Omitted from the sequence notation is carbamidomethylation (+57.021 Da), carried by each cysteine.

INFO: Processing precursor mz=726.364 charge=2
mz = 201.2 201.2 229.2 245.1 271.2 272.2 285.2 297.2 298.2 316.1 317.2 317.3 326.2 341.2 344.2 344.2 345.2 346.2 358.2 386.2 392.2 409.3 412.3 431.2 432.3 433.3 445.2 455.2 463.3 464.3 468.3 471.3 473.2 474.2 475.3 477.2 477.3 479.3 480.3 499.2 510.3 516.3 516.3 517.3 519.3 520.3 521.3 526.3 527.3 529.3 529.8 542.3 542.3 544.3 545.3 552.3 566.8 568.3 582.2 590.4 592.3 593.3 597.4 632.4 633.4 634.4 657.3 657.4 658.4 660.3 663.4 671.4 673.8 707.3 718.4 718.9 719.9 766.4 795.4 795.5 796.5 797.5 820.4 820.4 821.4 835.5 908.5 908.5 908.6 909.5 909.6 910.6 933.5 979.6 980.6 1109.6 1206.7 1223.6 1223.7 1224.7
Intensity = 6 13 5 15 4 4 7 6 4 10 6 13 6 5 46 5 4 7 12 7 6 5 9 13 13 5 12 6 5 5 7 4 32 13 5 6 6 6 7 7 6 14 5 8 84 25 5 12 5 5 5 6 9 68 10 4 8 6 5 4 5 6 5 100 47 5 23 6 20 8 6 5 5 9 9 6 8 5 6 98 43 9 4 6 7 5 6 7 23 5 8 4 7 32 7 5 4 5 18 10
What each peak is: 317.3 is y3, 432.3 is y4, 519.3 is y5, 632.4 is y6, 795.5 is y7, 908.6 is y8, 979.6 is y9, 1223.7 is y11, 229.2 is b2, 344.2 is b3, 473.2 is b4, 544.3 is b5, 657.3 is b6, 820.4 is b7, 933.5 is b8, 1206.7 is y11-NH3, 326.2 is b3-H2O, 455.2 is b4-H2O, 526.3 is b5-H2O, 201.2 is a2, 316.1 is a3, 445.2 is a4, 516.3 is a5, 433.3 is y4 isotope, 474.2 is b4 isotope, 520.3 is y5 isotope, 545.3 is b5 isotope, 633.4 is y6 isotope, 796.5 is y7 isotope, 909.5 is y8 isotope, 980.6 is y9 isotope, 1224.7 is y11 isotope
Peptide candidates:
* DIDEALYISDLGK (prob. 99%)
PTMs: none; Chemical formula: C64H102N14O24; Monoisotopic mass: 1450.7191 Da; Intensity explained: 65%; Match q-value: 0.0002; From protein: Uncharacterized peptidase YFR006W (YFR006W, P43590); Neutral mass: 1450.713 Da; Peptide ends: one end was not made by the enzyme

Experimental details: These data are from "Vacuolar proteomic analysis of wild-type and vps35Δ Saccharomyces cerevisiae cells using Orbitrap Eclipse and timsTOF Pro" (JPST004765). The sample derives from Saccharomyces cerevisiae. Conditions of this sample: strain: BY4741; material: isolated vacuoles; genotype: wild type; time: stationary phase. The enzyme used for digestion was trypsin. Expect fragment mass errors of up to 0.5 m/z.